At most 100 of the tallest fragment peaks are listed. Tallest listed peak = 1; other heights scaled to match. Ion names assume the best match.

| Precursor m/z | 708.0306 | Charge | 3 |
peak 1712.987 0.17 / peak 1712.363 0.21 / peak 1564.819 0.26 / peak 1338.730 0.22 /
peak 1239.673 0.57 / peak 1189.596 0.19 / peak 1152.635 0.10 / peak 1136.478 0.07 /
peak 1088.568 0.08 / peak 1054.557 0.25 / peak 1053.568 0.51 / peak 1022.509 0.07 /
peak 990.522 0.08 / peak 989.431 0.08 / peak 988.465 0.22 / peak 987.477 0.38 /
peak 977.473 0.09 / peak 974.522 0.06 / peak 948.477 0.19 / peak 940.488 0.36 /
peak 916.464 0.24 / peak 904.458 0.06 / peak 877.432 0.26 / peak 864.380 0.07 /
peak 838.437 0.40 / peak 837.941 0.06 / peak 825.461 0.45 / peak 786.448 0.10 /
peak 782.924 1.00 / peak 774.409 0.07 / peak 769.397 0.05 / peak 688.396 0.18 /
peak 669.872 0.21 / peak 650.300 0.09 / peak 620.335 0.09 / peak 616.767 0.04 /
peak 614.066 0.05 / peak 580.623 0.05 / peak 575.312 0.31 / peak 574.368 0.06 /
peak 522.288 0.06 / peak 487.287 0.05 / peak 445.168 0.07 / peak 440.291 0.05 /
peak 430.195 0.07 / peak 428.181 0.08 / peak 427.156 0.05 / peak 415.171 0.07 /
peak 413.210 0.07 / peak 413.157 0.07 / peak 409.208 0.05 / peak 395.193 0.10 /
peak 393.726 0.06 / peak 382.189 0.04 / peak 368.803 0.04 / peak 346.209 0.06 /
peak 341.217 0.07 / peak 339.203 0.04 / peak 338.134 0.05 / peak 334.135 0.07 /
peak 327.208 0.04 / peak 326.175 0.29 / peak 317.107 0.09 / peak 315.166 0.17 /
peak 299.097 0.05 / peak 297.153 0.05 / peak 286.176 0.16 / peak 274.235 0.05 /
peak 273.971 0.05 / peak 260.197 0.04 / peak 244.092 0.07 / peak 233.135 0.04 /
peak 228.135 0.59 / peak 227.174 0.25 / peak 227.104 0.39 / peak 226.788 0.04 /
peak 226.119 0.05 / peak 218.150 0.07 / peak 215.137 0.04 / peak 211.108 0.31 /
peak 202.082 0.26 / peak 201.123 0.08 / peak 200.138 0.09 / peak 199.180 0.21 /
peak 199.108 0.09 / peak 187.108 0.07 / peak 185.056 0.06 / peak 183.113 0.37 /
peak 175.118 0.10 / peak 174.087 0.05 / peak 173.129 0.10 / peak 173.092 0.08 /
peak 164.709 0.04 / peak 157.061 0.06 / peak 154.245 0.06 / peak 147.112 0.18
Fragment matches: {"147.112": "y1", "218.150": "y2", "346.209": "y3", "575.312": "y5", "688.396": "y6", "825.461": "y7", "940.488": "y8", "1053.568": "y9", "1152.635": "y10", "1239.673": "y11", "620.335": "y11 2+", "1338.730": "y12", "669.872": "y12 2+", "1564.819": "y14", "782.924": "y14 2+", "904.458": "y16 2+", "228.135": "b2", "315.166": "b3", "430.195": "b4", "201.123": "y2-NH3", "774.409": "y14-NH3 2+", "837.941": "y15-H2O 2+", "838.437": "y15-NH3 2+", "211.108": "b2-NH3", "297.153": "b3-H2O", "200.138": "a2", "174.087": "internal NS-CO", "187.108": "internal VS", "199.108": "internal PE-CO", "202.082": "internal NS", "215.137": "internal IT", "226.119": "internal QP", "227.104": "internal PE", "244.092": "internal DQ", "286.176": "internal VSV", "299.097": "internal NSD-H2O", "317.107": "internal NSD", "445.168": "internal NSDQ"}
Match: INSDQPEVSVLDHITQQAK
Probability correct: 99%
Alternative assignments: -
Modifications: none | Precursor mass error: -0.1 ppm | Backbone bonds with an ion: 15 of 18 | Organism: Drosophila melanogaster | Observed mass: 2121.070 Da | Order not fixed by the main ion series: I1-N2, P6-E7, T15-Q16

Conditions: Derived from Drosophila melanogaster. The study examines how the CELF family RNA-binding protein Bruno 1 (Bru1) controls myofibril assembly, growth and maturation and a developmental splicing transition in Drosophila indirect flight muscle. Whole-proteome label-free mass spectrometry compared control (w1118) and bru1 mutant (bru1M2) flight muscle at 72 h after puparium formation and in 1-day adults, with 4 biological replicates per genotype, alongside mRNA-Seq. Experimental condition: material: flight muscle. Cleavage enzyme: trypsin. For these measurements the instrument was Q Exactive HF and fragmentation was done by HCD.